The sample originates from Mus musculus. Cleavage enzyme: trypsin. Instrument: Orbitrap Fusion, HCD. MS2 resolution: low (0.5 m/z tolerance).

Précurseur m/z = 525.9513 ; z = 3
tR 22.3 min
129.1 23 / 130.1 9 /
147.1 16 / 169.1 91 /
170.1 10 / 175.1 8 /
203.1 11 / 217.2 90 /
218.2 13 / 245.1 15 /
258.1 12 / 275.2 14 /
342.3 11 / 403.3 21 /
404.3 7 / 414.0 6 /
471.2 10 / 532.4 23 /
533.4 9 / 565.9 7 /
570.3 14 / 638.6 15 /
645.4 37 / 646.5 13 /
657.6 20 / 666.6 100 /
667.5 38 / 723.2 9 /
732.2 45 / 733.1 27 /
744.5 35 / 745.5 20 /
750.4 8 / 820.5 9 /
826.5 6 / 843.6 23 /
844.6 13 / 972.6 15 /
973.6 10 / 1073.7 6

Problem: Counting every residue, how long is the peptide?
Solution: Length: 15 residues.

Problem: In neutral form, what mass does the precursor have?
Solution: 1574.832 Da = 3 × (m/z − 1.00728).

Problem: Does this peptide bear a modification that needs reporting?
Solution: No modifications to list.

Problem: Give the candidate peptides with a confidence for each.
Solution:
1. IMGGSGTEVVLEKQK (confidence 99%)

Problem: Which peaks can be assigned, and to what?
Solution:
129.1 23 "y1-H2O" / 130.1 9 "?" /
147.1 16 "y1" / 169.1 91 "?" /
170.1 10 "?" / 175.1 8 "?" /
203.1 11 "?" / 217.2 90 "a2" /
218.2 13 "?" / 245.1 15 "b2" /
258.1 12 "?" / 275.2 14 "y2" /
342.3 11 "?" / 403.3 21 "y3" /
404.3 7 "y3 isotope" / 414.0 6 "?" /
471.2 10 "?" / 532.4 23 "y4" /
533.4 9 "y4 isotope" / 565.9 7 "y10 2+" /
570.3 14 "?" / 638.6 15 "?" /
645.4 37 "y5" / 646.5 13 "y5 isotope" /
657.6 20 "?" / 666.6 100 "y13 2+" /
667.5 38 "?" / 723.2 9 "?" /
732.2 45 "y14 2+" / 733.1 27 "?" /
744.5 35 "y6" / 745.5 20 "y6 isotope" /
750.4 8 "?" / 820.5 9 "?" /
826.5 6 "y7-NH3" / 843.6 23 "y7" /
844.6 13 "y7 isotope" / 972.6 15 "y8" /
973.6 10 "y8 isotope" / 1073.7 6 "y9"

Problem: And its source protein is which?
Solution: Leucine zipper protein 1 (Luzp1, Q8R4U7), residues 769 to 783.

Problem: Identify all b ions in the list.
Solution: b2.

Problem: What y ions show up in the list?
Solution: y1, y2, y3, y4, y5, y6, y7, y8, y9, y10, y13 and y14.